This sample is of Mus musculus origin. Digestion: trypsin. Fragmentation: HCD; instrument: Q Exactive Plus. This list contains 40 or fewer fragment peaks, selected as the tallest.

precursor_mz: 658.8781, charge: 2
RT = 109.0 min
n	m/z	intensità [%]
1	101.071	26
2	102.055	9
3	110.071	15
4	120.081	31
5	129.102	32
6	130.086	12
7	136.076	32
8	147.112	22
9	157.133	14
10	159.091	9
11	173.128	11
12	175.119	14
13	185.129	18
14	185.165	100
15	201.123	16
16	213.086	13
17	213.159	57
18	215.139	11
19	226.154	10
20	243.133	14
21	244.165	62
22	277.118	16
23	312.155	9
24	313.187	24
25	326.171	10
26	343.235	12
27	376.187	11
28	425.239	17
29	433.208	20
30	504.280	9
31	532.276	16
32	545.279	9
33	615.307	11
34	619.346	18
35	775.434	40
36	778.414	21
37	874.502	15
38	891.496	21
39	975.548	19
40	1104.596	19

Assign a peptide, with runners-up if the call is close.
VLETVGVFEVPK, high, 99%

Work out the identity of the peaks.
imm. E	102.055
imm. F	120.081
y1-H2O	129.102
y1-NH3	130.086
y1	147.112
internal TV-CO	173.128
a2	185.165
internal TV	201.123
b2	213.159
internal LE-CO	215.139
y2-H2O	226.154
internal LE	243.133
y2	244.165
internal FE	277.118
internal EVP	326.171
y3	343.235
internal VFE	376.187
b4-H2O	425.239
internal GVFE	433.208
y5	619.346
y7	775.434
y8	874.502
y9	975.548
y10	1104.596

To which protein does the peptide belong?
Polymerase delta-interacting protein 2 (Poldip2, Q91VA6), residues 61 to 72.

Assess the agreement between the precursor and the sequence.
The calculated value is m/z 658.8767, and the resulting error is +2.2 ppm.

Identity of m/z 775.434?
The peak at m/z 775.434 comes from y7, that is, the last 7 residues (GVFEVPK), charge 1+.

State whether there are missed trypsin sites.
Count: 0.